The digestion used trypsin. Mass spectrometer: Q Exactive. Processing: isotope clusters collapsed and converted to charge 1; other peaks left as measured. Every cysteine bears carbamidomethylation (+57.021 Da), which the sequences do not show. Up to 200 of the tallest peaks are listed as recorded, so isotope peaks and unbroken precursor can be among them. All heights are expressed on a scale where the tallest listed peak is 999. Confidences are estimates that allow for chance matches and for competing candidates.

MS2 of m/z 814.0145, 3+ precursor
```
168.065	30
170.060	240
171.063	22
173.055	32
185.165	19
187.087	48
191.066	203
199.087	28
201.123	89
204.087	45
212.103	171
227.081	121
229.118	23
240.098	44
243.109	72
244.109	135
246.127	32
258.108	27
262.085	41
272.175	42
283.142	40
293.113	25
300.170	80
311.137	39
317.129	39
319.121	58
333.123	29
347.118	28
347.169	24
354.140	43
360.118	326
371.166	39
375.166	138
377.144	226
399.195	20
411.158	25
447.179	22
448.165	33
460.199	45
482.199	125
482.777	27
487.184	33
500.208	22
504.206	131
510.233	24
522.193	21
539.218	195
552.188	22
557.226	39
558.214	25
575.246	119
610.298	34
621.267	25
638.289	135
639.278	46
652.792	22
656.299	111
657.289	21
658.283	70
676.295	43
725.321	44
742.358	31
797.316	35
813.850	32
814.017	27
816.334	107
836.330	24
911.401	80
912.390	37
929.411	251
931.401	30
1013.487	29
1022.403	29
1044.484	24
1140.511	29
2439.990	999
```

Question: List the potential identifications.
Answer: EQGGQGVCLPNYEATCWLWGD (near certain, 99%)

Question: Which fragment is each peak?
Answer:
  173.06 y2-H2O
  191.07 y2
  240.10 b2-H2O
  243.11 int(QGG)
  258.11 b2
  317.13 int(GVC)
  333.12 int(ATC)
  354.14 b4-H2O
  371.17 int(QGGQ)
  375.17 int(PNY)
  377.14 y3
  448.17 int(TCW)
  460.20 int(CWL)
  482.20 b5-H2O
  500.21 b5
  504.21 int(PNYE)
  539.22 b6-H2O
  557.23 b6
  575.25 int(PNYEA)
  638.29 b7-H2O
  639.28 b7-NH3
  656.30 b7
  676.30 int(PNYEAT)
  814.02 prec 3+
  816.33 b8
  836.33 y6
  911.40 b9-H2O
  912.39 b9-NH3
  929.41 b9
  1140.51 b11